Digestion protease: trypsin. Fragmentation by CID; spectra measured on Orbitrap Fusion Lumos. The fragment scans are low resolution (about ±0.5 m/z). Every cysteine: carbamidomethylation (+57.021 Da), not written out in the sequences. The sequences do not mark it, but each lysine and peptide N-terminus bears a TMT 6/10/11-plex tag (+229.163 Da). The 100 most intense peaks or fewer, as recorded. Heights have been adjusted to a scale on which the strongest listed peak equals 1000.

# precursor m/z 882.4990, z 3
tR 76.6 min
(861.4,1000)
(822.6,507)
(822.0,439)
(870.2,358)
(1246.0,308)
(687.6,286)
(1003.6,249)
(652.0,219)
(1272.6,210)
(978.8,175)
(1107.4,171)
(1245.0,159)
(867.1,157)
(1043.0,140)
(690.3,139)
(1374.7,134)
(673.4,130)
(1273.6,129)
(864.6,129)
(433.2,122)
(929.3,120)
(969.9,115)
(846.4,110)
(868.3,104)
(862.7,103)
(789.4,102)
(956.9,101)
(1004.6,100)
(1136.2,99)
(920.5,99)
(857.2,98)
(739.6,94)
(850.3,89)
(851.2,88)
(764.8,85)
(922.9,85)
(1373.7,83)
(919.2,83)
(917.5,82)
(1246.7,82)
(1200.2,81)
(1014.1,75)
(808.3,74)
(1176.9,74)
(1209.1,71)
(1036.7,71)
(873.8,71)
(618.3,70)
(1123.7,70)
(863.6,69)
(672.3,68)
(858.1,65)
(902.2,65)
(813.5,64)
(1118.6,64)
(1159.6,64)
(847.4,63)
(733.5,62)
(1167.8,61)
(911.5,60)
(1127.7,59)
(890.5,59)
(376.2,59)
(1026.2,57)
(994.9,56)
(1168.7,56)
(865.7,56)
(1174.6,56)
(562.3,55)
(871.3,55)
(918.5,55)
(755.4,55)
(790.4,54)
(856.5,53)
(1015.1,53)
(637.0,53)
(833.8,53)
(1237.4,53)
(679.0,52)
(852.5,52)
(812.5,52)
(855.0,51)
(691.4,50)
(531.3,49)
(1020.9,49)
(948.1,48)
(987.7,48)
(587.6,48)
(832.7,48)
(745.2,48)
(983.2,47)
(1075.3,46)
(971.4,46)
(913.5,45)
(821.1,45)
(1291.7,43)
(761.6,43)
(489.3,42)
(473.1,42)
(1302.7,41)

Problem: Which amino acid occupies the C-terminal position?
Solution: Lysine (K)

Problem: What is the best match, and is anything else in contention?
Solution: {"FFRPHFLQAPGDLTVQEGK": "99%"}

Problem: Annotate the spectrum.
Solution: 376.2 (y1) | 433.2 (y2) | 562.3 (y3) | 690.3 (y4) | 789.4 (y5) | 890.5 (y6) | 1003.6 (y7) | 1118.6 (y8) | 1272.6 (y10) | 637.0 (y10^2) | 1174.6 (b7) | 1302.7 (b8) | 652.0 (b8^2) | 1373.7 (b9) | 687.6 (b9^2) | 764.8 (b11^2) | 822.0 (b12^2) | 929.3 (b14^2) | 978.8 (b15^2) | 1043.0 (b16^2) | 1107.4 (b17^2) | 691.4 (y4 13C) | 790.4 (y5 13C) | 1004.6 (y7 13C) | 1273.6 (y10 13C)

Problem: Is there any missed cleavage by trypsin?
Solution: None.

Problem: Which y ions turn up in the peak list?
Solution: y1, y2, y3, y4, y5, y6, y7, y8 and y10.

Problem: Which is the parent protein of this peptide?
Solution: Palladin (PALLD, Q8WX93), residues 1132 to 1150.